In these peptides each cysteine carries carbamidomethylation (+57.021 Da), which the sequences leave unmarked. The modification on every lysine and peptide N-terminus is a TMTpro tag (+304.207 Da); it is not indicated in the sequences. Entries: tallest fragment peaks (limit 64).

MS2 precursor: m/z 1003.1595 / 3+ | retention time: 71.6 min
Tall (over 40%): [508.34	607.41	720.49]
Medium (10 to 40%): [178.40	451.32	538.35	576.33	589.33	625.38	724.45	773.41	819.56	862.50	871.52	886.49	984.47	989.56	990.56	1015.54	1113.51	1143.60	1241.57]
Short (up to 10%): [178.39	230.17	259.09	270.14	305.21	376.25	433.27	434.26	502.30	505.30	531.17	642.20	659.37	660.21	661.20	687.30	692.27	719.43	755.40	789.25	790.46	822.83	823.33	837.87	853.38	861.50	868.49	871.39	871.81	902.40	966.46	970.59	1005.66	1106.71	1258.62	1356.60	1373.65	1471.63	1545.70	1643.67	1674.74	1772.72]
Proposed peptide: AGSS[Phospho]PSLEQDDGDEETSVVIVGK
ID confidence: weak, 50%
Other candidates: AGS[Phospho]SPSLEQDDGDEETSVVIVGK (weak, 50%)
Same sequence; the site is what is uncertain.
From protein: Serine/threonine-protein kinase/endoribonuclease IRE1 (ERN1, O75460)
Observed mass: 3006.457 Da
What each peak is (top candidate): 451.32 = y1; 508.34 = y2; 607.41 = y3; 720.49 = y4; 819.56 = y5; 1005.66 = y7; 1106.71 = y8; 376.25 = b1; 433.27 = b2; 687.30 = b4; 871.39 = b6; 984.47 = b7; 1113.51 = b8; 1241.57 = b9; 1356.60 = b10; 1471.63 = b11; 1643.67 = b13; 1772.72 = b14; 502.30 = b3-H2O; 589.33 = b4-H3PO4; 773.41 = b6-H3PO4; 853.38 = b6-H2O; 886.49 = b7-H3PO4; 966.46 = b7-H2O; 1015.54 = b8-H3PO4; 1143.60 = b9-H3PO4; 1258.62 = b10-H3PO4; 1373.65 = b11-H3PO4; 1545.70 = b13-H3PO4; 1674.74 = b14-H3PO4; 259.09 = int. EE; 305.21 = whole tag

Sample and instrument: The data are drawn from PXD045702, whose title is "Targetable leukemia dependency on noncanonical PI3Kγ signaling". Sample origin: Homo sapiens. Conditions of this sample: extract: phosphopeptide enrichment (Fe-NTA). Enzyme: trypsin. MS/MS on Orbitrap Fusion Lumos, fragmentation by HCD.